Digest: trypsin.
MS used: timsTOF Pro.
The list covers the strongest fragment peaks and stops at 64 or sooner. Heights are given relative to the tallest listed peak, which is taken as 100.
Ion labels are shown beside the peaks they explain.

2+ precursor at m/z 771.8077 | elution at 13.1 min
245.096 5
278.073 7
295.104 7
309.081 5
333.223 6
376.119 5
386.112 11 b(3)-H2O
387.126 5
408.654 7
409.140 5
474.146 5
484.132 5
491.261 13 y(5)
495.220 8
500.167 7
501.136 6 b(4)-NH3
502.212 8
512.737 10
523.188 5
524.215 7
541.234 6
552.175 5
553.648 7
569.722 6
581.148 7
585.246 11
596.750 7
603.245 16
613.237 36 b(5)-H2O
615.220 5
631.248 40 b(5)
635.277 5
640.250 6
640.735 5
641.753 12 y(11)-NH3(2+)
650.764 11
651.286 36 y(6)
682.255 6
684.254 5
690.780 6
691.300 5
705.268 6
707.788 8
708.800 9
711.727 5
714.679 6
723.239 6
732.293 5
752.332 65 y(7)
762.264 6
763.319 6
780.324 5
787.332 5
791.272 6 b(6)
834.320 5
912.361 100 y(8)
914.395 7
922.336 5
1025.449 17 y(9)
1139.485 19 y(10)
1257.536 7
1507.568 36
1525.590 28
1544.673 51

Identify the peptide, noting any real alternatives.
{"ENC(cam)NLC(cam)TC(cam)GTTGR": 0.99}

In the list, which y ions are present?
y5, y6, y7, y8, y9 and y10.

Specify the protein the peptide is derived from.
SMB domain-containing protein (LOC110496601, A0A8C7Q7A4, Oncorhynchus mykiss), residues 162 to 174; the same sequence is also encoded elsewhere (other genes: 5).

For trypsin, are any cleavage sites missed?
There are none.

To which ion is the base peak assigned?
Ion: y(8). m/z: 912.361. Corresponds to the last 8 residues (CTCGTTGR), charge 1+.